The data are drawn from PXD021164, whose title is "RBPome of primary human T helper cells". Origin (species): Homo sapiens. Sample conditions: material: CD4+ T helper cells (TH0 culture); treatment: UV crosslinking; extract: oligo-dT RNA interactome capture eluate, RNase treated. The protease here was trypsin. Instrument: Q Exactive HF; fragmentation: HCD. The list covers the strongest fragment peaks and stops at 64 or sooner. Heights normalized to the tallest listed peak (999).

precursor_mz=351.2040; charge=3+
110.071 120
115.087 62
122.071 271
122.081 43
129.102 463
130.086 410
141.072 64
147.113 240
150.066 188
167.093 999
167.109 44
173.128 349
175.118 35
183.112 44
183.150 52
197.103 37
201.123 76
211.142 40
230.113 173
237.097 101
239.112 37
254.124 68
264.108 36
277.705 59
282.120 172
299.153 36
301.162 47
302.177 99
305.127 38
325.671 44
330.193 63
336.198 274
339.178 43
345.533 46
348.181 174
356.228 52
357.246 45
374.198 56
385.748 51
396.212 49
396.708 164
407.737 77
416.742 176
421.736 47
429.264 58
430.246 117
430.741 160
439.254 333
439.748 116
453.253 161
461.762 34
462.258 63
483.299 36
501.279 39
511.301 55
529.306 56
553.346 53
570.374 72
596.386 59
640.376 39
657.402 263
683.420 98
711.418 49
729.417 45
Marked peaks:
| m/z | ion |
|---|---|
| 147.11 | y1 +K |
| 357.25 | y3 +PL |
| 570.37 | y5 +GR |
| 657.40 | y6 +S |
| 385.75 | y7++ +L |
| 429.26 | y8++ +S |
| 282.12 | b2 +H[+57.0215]S |
| 348.18 | b6++ |
| 396.71 | b7++ +P |
| 453.25 | b8++ +L |
| 129.10 | y1-H2O |
| 130.09 | y1-NH3 |
| 553.35 | y5-NH3 |
| 640.38 | y6-NH3 |
| 264.11 | b2-H2O |
| 339.18 | b6-H2O++ |
| 167.09 | a1 |
| 254.12 | a2 |
| 345.53 | precursor-NH3+++ |
| 173.13 | int. SL-CO |
| 183.11 | int. SL-H2O |
| 201.12 | int. SL |
| 301.16 | int. SGR |
| 110.07 | Imm-H |
Possible peptides:
* H[+57.0215]SLSGRPLK (tentative)
* [+57.0215]-HSLSGRPLK (tentative)
Protein match: Heterogeneous nuclear ribonucleoprotein M (HNRNPM, P52272)
Species: Homo sapiens